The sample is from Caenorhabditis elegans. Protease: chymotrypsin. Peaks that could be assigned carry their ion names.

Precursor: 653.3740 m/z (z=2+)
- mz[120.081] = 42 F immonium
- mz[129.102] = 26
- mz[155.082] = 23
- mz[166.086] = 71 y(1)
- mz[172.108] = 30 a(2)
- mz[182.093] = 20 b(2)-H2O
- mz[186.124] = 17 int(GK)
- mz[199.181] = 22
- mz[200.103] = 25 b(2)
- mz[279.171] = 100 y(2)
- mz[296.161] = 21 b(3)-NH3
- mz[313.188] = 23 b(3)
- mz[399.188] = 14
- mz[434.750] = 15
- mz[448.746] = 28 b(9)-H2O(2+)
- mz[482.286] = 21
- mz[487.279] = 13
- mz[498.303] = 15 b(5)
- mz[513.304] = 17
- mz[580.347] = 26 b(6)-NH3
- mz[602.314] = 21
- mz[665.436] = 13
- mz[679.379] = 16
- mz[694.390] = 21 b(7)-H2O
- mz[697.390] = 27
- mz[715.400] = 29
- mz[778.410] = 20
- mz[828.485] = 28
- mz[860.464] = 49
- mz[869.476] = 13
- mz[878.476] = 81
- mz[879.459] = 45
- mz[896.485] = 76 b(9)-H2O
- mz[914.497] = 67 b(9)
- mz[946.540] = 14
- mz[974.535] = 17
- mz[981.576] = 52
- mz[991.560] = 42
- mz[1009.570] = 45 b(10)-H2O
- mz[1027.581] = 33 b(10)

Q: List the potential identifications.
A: QALGKVDTTILF
Reliability: confident, 99%
Lower-ranked matches: -

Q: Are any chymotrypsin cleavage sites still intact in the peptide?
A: 2 missed: after L3 and L11.

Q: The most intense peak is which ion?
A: m/z 279.171 is labelled y(2), which refers to the last 2 residues (LF), charge 1+.